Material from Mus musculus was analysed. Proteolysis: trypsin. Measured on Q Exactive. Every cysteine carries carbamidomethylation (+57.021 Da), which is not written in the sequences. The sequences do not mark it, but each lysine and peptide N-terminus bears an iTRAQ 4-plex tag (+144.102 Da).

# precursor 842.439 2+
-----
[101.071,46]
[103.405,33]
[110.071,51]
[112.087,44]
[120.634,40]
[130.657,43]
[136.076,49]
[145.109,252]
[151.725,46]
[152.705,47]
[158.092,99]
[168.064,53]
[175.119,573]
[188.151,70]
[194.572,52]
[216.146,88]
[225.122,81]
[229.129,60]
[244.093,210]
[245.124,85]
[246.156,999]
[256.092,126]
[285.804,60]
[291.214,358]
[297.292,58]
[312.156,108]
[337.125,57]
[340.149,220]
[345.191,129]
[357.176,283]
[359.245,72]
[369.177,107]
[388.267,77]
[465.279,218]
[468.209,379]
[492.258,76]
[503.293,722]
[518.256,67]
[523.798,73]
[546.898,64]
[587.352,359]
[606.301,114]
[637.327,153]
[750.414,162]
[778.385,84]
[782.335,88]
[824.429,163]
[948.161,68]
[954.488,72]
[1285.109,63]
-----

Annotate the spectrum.
101.071 imm Q; 145.109 whole tag; 188.151 a1; 216.146 b1; 291.214 y1; 345.191 b2; 465.279 y3; 492.258 b3; 606.301 b4; 637.327 y5; 750.414 y6

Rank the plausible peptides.
AEFNQTVLGDSSK (confidence 99%)

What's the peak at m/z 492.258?
Peak at m/z 492.258, assigned b3: the first 3 residues (AEF), charge 1+.

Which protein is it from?
Cilia- and flagella-associated protein 70 (Cfap70, D3YVL2), residues 35 to 47.